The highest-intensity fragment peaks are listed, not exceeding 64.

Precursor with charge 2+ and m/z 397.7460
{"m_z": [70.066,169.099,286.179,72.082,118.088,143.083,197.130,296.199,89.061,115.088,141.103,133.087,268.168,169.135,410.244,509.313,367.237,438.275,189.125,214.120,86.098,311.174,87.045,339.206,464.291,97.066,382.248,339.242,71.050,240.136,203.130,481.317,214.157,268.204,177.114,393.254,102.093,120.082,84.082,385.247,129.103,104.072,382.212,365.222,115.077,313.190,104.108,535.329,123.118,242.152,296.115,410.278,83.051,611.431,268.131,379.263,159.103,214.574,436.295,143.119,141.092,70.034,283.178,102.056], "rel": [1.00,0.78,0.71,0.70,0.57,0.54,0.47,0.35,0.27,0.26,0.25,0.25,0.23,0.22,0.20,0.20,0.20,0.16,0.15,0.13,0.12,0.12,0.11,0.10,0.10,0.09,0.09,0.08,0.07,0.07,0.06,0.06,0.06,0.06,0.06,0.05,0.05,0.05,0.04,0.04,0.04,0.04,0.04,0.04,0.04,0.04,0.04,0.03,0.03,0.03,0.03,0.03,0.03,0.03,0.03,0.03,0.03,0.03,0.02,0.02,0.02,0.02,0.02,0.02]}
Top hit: AAAPVVPAV
Confidence in the match: near certain
Elemental formula: C37H63N9O10
Cleavages seen: 7 of 8
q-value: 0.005
Species: Homo sapiens
Precursor neutral mass: 793.477 Da
Peak identities: immonium P 70.066, immonium V 72.082, a2 115.088, y1 118.088, internal-AP-28 141.103, b2 143.083, internal-AP 169.099, internal-PV-28 169.135, y2 189.125, internal-PV 197.130, b3 214.120, internal-AAP 240.136, y3-18 268.168, a4 283.178, y3 286.179, internal-PVV 296.199, b4 311.174, internal-AAPV 339.206, y4-18 367.237, a5 382.248, y4 385.247, internal-PVVP 393.254, b5 410.244, internal-PVVPA 464.291, a6 481.317, b6 509.313

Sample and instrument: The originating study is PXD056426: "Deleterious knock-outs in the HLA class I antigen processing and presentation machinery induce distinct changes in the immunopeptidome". Origin (species): Homo sapiens. HLA-I complexes immunoprecipitated with cross-linked W6/32 antibody from 10^8 cells, C18 desalting, iRT spike-in; Easy-nLC 1200 with 450 mm C18 column, 120 min gradient, Q Exactive HF-X, DDA Top20 and DIA. Sample details: strain: HAP1; material: cultured cells; extract: HLA class I immunopeptides (W6/32 immunoprecipitation). These are peptides measured without any protease digest. Spectra were acquired by HCD fragmentation.